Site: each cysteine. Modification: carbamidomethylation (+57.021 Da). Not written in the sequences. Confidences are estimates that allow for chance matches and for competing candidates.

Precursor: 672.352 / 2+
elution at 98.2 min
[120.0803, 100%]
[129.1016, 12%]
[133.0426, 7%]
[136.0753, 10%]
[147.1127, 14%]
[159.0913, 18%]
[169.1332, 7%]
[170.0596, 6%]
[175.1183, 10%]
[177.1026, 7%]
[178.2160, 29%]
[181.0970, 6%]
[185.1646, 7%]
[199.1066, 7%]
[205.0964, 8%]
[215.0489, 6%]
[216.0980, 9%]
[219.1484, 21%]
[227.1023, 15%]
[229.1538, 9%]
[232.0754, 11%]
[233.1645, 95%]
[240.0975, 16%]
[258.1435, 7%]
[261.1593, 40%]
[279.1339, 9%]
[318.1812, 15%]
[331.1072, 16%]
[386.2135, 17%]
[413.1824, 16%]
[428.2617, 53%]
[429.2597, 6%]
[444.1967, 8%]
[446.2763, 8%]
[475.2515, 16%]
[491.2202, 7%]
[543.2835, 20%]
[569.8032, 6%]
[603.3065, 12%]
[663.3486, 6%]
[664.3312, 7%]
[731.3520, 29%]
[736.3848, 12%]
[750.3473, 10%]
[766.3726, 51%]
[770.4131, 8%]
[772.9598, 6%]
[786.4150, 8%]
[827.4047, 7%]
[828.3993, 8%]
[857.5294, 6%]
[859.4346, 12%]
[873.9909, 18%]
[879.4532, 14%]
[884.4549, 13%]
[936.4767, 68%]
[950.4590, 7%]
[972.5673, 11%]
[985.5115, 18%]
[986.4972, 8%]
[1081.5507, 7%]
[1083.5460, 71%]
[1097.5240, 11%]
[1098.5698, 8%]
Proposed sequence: FLFGIYQQAEK
Posterior probability: 99%
Molecular formula: C65H94N14O17; Bonds covered: 7 of 10; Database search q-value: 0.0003; Taxon: Homo sapiens; Precursor neutral mass: 1342.689 Da; Residues the ladder does not order: F1-L2, Q8-E10
Peak assignments:
ion	m/z
y1 +K	147.1127
y4 +QAE	475.2515
y5 +Q	603.3065
y6 +Y	766.3726
y7 +I	879.4532
y8 +G	936.4767
y9 +F	1083.5460
b2 +FL	261.1593
y1-H2O	129.1016
y2-H2O	258.1435
a2	233.1645
parent-H2O^2+	663.3486
int FG-CO	177.1026
int FG	205.0964
int LFG	318.1812
immonium F	120.0803
immonium Y	136.0753
Looks chimeric with: ACADATLSQITNNIDPVGR, 3+, precursor 672.66. Ions: y1 175.1183, b2 232.0754, y4 428.2617, y7 770.4131, y8 884.4549, y9 985.5115

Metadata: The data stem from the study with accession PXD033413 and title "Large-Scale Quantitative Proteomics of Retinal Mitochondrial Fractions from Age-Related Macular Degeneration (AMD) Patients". The biological source of the sample is Homo sapiens. Sample details: material: retinal pigment epithelium, organelle-enriched fraction; clinical group: early AMD (Minnesota Grading System stage 2). The protein sample was treated with trypsin for digestion. The measurements were made on Orbitrap Fusion Lumos.